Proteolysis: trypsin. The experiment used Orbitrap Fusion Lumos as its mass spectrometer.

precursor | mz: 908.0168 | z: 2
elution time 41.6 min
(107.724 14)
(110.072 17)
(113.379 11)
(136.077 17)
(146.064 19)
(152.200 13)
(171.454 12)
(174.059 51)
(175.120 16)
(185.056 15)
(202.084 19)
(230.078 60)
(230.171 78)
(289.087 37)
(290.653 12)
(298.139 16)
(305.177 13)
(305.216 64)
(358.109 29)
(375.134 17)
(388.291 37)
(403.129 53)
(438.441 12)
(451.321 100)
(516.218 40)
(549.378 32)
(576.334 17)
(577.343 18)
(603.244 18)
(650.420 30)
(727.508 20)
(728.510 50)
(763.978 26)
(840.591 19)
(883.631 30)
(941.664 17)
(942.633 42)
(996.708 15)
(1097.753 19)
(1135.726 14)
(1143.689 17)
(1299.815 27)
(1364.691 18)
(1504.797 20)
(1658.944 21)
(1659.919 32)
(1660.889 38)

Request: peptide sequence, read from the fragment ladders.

The precursor appears at m/z 908.0168 with charge 2+; its neutral mass is 1814.019 Da.

y series, C-terminal end first, starting from the mass of water plus a proton (19.018):
y1 451.321: +432.303 = K(+304.21)
y2 883.631: +432.310 = K(+304.21)
y3 996.708: +113.077 = L/I
y4 1097.753: +101.045 = T
y6 1299.815: +202.062 = a gap, perhaps A + M, or D + S
The whole peptide (MH+) lies 515.21 above the last y ion, matching an unread stretch

b series (read from the N-terminus; start 1.007, a proton):
b1 174.059: +173.052 = M with the terminal +42.01
b2 289.087: +115.028 = D
b3 403.129: +114.042 = N
b4 516.218: +113.089 = L/I
b5 603.244: +87.026 = S
b(n) 1364.691: +761.447 = an unread stretch
MH+ less water exceeds the last b ion by 432.32, corresponding to K(+304.21)

The complement of y 1097.753 lies 115.04 from b 603.244: D

Peptide matched to the spectrum: (ac)-MDNLSDTLK(tmtpro)K(tmtpro), computed mass 1814.010 Da. Caveat: nothing in these steps tells L from I.

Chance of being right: 99%
Peak annotations:
| m/z | ion |
|---|---|
| 146.064 | a1 |
| 174.059 | b1 |
| 289.087 | b2 |
| 305.216 | whole tag |
| 375.134 | a3 |
| 403.129 | b3 |
| 451.321 | y1 |
| 516.218 | b4 |
| 603.244 | b5 |
| 650.420 | y6^2+ |
| 763.978 | y8^2+ |
| 883.631 | y2 |
| 996.708 | y3 |
| 1097.753 | y4 |
| 1299.815 | y6 |
| 1364.691 | b9 |